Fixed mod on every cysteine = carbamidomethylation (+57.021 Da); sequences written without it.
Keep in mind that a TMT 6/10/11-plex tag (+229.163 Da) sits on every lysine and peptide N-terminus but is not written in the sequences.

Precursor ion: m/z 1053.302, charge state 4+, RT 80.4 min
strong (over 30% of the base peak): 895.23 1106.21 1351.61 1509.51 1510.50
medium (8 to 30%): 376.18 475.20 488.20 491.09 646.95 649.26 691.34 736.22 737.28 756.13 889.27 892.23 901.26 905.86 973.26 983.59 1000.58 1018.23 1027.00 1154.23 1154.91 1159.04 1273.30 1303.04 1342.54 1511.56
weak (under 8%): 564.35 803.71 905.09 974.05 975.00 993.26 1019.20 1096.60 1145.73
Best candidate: SLSCANLSTFAQPPPAQPPAPPASQLSGSQTGVSSSVK
Match confidence: 90%
Molecular formula: C177[13C]8H299N47[15N]2O60S | Theoretical neutral mass: 4209.1782 Da | Explained intensity: 56% | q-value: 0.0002 | Taxon: Mus musculus | Measured neutral mass: 4209.179 Da | Order not shown by the fragments: S1-A11, P14-Q17, P18-A20, P21-Q30, G32-V33
Annotated peaks:
mz,ion
376.18,y1
475.20,y2
649.26,y4
736.22,y5
892.23,y7
993.26,y8
973.26,y18 2+
1106.21,y21 2+
1303.04,y25 2+
1351.61,y26 2+
691.34,b11 2+
1509.51,b12
803.71,b13 2+
488.20,b7 2+ or y8-H2O 2+
1342.54,y26-NH3 2+ or y26-H2O 2+
737.28,y5 13C
1510.50,b12 13C

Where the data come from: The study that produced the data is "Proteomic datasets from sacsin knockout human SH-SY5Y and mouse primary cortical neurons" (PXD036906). The sample was obtained from Mus musculus. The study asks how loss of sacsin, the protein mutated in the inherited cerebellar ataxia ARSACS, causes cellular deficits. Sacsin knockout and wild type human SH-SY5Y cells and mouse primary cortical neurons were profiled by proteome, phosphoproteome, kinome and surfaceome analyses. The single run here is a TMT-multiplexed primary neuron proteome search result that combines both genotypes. The proteins underwent trypsin digestion. Fragmentation was carried out by CID. Fragments were measured at unit resolution, so match them within 0.5 m/z.